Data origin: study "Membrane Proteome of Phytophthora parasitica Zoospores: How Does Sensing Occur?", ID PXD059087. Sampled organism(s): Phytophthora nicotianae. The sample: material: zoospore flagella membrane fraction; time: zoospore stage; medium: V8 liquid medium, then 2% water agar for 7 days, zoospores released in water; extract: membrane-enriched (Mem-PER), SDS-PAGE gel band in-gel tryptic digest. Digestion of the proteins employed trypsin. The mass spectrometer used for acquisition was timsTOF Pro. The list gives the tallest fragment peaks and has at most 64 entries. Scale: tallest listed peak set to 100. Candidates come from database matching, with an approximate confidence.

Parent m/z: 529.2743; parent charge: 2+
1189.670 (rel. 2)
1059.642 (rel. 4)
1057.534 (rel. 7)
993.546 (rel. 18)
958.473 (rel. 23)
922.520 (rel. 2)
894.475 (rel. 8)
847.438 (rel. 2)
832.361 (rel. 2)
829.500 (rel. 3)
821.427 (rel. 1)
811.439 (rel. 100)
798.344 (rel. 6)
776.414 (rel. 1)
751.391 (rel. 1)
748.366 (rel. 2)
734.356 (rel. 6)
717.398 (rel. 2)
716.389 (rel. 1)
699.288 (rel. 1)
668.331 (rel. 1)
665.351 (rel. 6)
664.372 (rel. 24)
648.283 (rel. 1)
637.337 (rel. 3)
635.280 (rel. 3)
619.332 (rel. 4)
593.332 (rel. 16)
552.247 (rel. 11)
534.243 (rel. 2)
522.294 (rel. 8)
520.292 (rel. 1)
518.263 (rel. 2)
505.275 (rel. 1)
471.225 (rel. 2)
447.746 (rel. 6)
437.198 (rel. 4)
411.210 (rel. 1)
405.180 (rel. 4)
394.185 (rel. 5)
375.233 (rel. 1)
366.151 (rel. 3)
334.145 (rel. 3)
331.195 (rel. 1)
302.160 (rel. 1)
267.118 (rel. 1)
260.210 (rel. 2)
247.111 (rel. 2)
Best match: VM[Oxidation]FAAFDIK (prob. 0.99)
Modified residues: oxidation on M2 | Formula: C50H76N10O13S | Monoisotopic mass: 1056.5314 Da | Mass error: +2.5 ppm | Matched intensity: 68% | Backbone bonds with an ion: 6 of 8 | Order taken from the database: F6-D7, I8-K9
Peaks accounted for:
1189.670 (rel. 2) n/a
1059.642 (rel. 4) n/a
1057.534 (rel. 7) n/a
993.546 (rel. 18) n/a
958.473 (rel. 23) y8
922.520 (rel. 2) n/a
894.475 (rel. 8) y8-CH4SO
847.438 (rel. 2) b8-CH4SO
832.361 (rel. 2) n/a
829.500 (rel. 3) n/a
821.427 (rel. 1) n/a
811.439 (rel. 100) y7
798.344 (rel. 6) b7
776.414 (rel. 1) n/a
751.391 (rel. 1) n/a
748.366 (rel. 2) n/a
734.356 (rel. 6) b7-CH4SO
717.398 (rel. 2) n/a
716.389 (rel. 1) n/a
699.288 (rel. 1) n/a
668.331 (rel. 1) n/a
665.351 (rel. 6) n/a
664.372 (rel. 24) y6
648.283 (rel. 1) n/a
637.337 (rel. 3) n/a
635.280 (rel. 3) n/a
619.332 (rel. 4) n/a
593.332 (rel. 16) y5
552.247 (rel. 11) n/a
534.243 (rel. 2) n/a
522.294 (rel. 8) y4
520.292 (rel. 1) n/a
518.263 (rel. 2) n/a
505.275 (rel. 1) y4-NH3
471.225 (rel. 2) y8-NH3 2+
447.746 (rel. 6) n/a
437.198 (rel. 4) n/a
411.210 (rel. 1) n/a
405.180 (rel. 4) internal AAFD
394.185 (rel. 5) b3
375.233 (rel. 1) n/a
366.151 (rel. 3) internal M[Oxidation]FA
334.145 (rel. 3) n/a
331.195 (rel. 1) n/a
302.160 (rel. 1) n/a
267.118 (rel. 1) n/a
260.210 (rel. 2) n/a
247.111 (rel. 2) b2